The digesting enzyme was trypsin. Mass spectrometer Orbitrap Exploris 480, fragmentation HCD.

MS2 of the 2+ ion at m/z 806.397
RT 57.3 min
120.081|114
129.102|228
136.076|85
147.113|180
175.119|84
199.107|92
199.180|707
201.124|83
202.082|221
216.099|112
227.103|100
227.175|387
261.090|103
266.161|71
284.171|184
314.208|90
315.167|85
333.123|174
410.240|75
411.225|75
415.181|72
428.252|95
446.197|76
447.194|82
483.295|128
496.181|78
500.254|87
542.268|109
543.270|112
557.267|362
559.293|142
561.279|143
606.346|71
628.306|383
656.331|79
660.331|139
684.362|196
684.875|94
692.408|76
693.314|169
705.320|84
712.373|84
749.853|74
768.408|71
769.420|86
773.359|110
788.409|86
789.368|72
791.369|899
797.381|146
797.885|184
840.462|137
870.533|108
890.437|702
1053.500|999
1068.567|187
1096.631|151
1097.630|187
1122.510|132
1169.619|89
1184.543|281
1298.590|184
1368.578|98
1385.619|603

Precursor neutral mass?
1610.779 Da, i.e. (m/z − 1.00728) × 2.

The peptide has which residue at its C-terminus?
Lysine, i.e. K.

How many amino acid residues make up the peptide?
A total of 14 residues.

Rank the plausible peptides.
LLSNMYVYAGSEHK, very strong, 99%

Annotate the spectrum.
y9 (1053.500), y7 (791.369), a2 (199.180), y8 (890.437), y12 (1385.619), b2 (227.175), y6 (628.306), y5 (557.267), y10 (1184.543), y1-H2O (129.102), internal-SN (202.082), y11 (1298.590), precursor-NH3++ (797.885), y2 (284.171), y1 (147.113), internal-SNM (333.123), y12++ (693.314), precursor-H2O++ (797.381), b5 (559.293), internal-AGS (216.099), y7-H2O (773.359), b5-NH3 (542.268), y12-NH3 (1368.578), b4 (428.252), b3 (314.208), y4 (500.254), internal-LSN (315.167), imm. Y (136.076), b6-NH3 (705.320), internal-LS (201.124), b4-H2O (410.240), b4-NH3 (411.225), y13++ (749.853), y2-H2O (266.161)
Probably co-isolated: EDPTTDIAIVGHTDK, 2+, precursor 806.40. Ions: y7 (769.420), y8 (840.462), y10 (1068.567), y11 (1169.619)